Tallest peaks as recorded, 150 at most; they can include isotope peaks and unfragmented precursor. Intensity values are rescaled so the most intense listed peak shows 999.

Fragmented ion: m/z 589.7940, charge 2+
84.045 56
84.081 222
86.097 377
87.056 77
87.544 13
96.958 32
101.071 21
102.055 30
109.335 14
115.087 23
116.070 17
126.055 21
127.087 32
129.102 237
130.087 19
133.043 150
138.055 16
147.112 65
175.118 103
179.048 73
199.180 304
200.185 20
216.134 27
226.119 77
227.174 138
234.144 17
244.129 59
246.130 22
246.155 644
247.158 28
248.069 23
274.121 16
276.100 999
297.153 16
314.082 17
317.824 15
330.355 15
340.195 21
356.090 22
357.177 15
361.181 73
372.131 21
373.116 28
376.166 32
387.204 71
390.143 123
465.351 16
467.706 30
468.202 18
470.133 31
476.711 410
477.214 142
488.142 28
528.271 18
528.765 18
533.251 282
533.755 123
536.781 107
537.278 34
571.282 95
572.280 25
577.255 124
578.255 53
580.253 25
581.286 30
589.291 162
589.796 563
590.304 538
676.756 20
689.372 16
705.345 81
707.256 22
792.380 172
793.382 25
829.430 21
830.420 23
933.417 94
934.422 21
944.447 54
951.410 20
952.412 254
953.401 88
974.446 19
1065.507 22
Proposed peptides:
1. ILC(cam)SKSEN(deam)AR - 99%
Formula: C47H83N15O18S
Calculated mass: 1177.5761 Da
Precursor error: -2.3 ppm
Cleavages seen: 8 of 9
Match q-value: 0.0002
Measured neutral mass: 1177.573 Da
Residues whose order the peaks leave open: S6-E7
What each peak is: 175.12 = y_1, 246.16 = y_2, 361.18 = y_3, 577.26 = y_5, 705.35 = y_6, 792.38 = y_7, 952.41 = y_8, 476.71 = y_8^2, 533.25 = y_9^2, 227.17 = b_2, 387.20 = b_3, 467.71 = y_8-H2O^2, 199.18 = a_2, 589.80 = p^2, 216.13 = SK internal, 248.07 = C(cam)S internal, 274.12 = LC(cam) internal, 376.17 = C(cam)SK internal, 84.05 = imm(E-H2O), 84.08 = imm(K-NH3), 86.10 = imm(L/I), 102.06 = imm(E), 133.04 = imm(C(cam)), 200.19 = a_2 M+1, 247.16 = y_2 M+1, 477.21 = y_8^2 M+1, 533.76 = y_9^2 M+1, 578.26 = y_5 M+1, 793.38 = y_7 M+1

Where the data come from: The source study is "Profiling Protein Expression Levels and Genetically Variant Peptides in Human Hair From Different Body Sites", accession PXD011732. The specimen is from Homo sapiens. Protease for the digest: trypsin. Fragmentation: HCD; instrument: Q Exactive.